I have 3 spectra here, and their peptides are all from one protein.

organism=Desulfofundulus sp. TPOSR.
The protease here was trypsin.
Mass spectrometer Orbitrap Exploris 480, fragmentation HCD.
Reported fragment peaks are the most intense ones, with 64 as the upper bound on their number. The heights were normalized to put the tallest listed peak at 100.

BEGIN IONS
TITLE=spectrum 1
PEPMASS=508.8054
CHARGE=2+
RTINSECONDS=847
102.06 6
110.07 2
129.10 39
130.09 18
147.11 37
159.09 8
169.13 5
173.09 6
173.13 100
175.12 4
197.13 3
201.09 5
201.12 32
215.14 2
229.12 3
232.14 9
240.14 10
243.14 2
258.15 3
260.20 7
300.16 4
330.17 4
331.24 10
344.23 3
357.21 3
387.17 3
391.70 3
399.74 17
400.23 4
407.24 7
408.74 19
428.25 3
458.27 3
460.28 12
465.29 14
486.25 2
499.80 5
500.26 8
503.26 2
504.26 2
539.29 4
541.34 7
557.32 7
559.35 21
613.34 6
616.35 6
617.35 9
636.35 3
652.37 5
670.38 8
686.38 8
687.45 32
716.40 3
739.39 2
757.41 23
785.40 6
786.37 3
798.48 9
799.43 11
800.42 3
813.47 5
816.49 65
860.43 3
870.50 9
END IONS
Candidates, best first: {"SLEKVEALK": "high"}
Peak identities: 102.06: E immonium, 129.10: y1-18, 130.09: y1-17, 147.11: y1, 173.09: internal-EA-28, 173.13: a2, 201.09: internal-EA, 201.12: b2, 215.14: internal-LE-28, 229.12: internal-VE, 240.14: internal-EK-18, 243.14: internal-LE, 258.15: internal-EK, 260.20: y2, 300.16: internal-VEA, 330.17: b3, 331.24: y3, 344.23: y6(2+), 357.21: internal-EKV, 399.74: y7-18(2+), 400.23: y7-17(2+), 428.25: internal-KVEA, 458.27: b4, 460.28: y4, 465.29: y8(2+), 486.25: internal-EKVE, 499.80: precursor-18(2+), 541.34: y5-18, 559.35: y5, 686.38: b6, 687.45: y6, 757.41: b7, 798.48: y7-18, 816.49: y7, 870.50: b8

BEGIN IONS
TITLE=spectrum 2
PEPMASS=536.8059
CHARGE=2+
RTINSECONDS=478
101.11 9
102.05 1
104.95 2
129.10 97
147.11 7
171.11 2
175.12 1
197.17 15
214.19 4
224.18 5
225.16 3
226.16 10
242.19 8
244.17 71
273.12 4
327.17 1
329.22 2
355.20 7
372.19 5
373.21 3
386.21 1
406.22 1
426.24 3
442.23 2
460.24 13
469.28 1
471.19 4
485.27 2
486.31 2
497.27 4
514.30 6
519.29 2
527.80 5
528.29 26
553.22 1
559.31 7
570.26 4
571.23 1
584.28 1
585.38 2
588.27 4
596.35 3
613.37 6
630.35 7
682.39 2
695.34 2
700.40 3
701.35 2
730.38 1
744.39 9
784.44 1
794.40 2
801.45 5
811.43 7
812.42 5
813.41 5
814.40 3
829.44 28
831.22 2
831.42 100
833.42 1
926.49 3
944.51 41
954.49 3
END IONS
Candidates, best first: {"KISNAVSEPK": "high"}
Peak identities: 101.11: a1, 102.05: E immonium, 129.10: y1-18, 147.11: y1, 171.11: internal-AV, 214.19: a2, 224.18: b2-18, 225.16: b2-17, 226.16: y2-18, 242.19: b2, 244.17: y2, 273.12: internal-SNA, 329.22: b3, 355.20: y3-18, 372.19: internal-SNAV, 373.21: y3, 406.22: b8-18(2+), 426.24: b4-17, 442.23: y4-18, 460.24: y4, 486.31: a5, 497.27: b5-17, 514.30: b5, 527.80: precursor-18(2+), 528.29: precursor-17(2+), 559.31: y5, 585.38: a6, 596.35: b6-17, 613.37: b6, 630.35: y6, 682.39: b7-18, 700.40: b7, 744.39: y7, 801.45: a8, 811.43: b8-18, 812.42: b8-17, 813.41: y8-18, 814.40: y8-17, 829.44: b8, 831.42: y8, 944.51: y9

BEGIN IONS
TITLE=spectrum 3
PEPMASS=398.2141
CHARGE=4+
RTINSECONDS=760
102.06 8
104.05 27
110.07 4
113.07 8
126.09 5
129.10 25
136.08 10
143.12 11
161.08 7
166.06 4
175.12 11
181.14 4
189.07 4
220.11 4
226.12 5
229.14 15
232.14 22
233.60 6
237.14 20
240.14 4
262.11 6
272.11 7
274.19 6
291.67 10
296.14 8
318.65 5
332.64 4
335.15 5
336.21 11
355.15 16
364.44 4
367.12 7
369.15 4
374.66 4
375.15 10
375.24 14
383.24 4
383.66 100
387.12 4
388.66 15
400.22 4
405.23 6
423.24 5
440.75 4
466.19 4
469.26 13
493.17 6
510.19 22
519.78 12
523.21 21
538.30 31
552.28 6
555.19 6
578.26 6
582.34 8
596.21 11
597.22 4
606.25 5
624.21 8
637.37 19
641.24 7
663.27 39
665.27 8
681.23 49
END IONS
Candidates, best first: {"VHVSETGDKVYTVR": "high"}
Peak identities: 102.06: E immonium, 110.07: H immonium, 136.08: Y immonium, 175.12: y1, 237.14: b2, 274.19: y2, 336.21: b3, 375.15: internal-SETG, 375.24: y3, 383.24: y6(2+), 400.22: internal-GDKV, 405.23: b4-18, 423.24: b4, 440.75: y7(2+), 469.26: y8(2+), 519.78: y9(2+), 538.30: y4, 552.28: b5, 637.37: y5

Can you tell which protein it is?
Dissimilatory sulfite reductase beta subunit (SAMN02745219_00873, A0A1M6DA33, Desulfofundulus thermosubterraneus).

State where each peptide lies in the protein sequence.
VHVSETGDKVYTVR (56-69), SLEKVEALK (110-118), KISNAVSEPK (288-297).

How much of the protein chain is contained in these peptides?
Coverage = 33/395 residues = 8%.